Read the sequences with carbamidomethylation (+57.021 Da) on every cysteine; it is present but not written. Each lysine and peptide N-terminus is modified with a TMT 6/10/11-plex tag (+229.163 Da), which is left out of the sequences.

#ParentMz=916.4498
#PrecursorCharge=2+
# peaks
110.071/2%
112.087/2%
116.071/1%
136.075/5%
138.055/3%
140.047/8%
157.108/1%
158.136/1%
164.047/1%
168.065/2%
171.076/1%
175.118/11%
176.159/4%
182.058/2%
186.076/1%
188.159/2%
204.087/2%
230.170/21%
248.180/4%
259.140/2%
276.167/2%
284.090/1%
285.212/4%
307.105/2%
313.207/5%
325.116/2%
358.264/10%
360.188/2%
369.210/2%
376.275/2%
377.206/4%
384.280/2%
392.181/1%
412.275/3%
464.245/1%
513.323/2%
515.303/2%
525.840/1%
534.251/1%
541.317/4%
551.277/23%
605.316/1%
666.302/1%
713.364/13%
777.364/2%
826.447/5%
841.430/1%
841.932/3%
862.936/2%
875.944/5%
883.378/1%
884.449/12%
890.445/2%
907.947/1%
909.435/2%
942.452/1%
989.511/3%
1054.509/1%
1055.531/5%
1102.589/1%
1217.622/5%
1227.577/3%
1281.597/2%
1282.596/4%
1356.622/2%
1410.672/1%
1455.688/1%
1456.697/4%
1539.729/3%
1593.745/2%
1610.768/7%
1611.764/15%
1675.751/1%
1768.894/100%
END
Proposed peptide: M(ox)VEGDIYLDSSTTR
ID confidence: 99%
Modified residues: oxidation on M1
Elemental formula: C74[13C]4H127N18[15N]O29S
Precursor error: -1.2 ppm
Cleavages seen: 11 of 13
Protein: Metalloendopeptidase (NEMVEDRAFT_v1g172519, A7SNJ4)
Location: 1-14
Order not fixed by the main ion series: G4-D5, Y7-L8
Ions assigned:
- 551.277: y5
- 230.170: whole tag
- 713.364: b5-CH4SO
- 884.449: p-CH4SO++
- 175.118: y1
- 136.075: imm Y
- 1055.531: y9
- 1217.622: b9-CH4SO
- 826.447: b6-CH4SO
- 541.317: b3-CH4SO
- 377.206: b1
- 412.275: b2-CH4SO
- 989.511: b7-CH4SO
- 1227.577: y11
- 777.364: b5
- 259.140: y2-NH3
- 276.167: y2
- 112.087: imm R-NH3
- 890.445: b6
- 360.188: y3-NH3
- 1356.622: y12
- 666.302: y6
- 942.452: y8
- 157.108: y1-H2O
- 907.947: p-NH3++
- 605.316: b3
- 1102.589: b8-CH4SO
- 464.245: y4
- 534.251: y5-NH3
- 1455.688: b11

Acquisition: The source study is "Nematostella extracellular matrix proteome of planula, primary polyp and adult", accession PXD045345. Source species: Nematostella vectensis. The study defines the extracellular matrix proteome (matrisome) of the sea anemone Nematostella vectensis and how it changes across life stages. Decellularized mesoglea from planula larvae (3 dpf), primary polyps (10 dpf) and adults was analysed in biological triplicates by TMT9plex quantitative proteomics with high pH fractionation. Experimental condition: material: decellularized mesoglea (extracellular matrix). Protease: trypsin. Spectrometer: Q Exactive.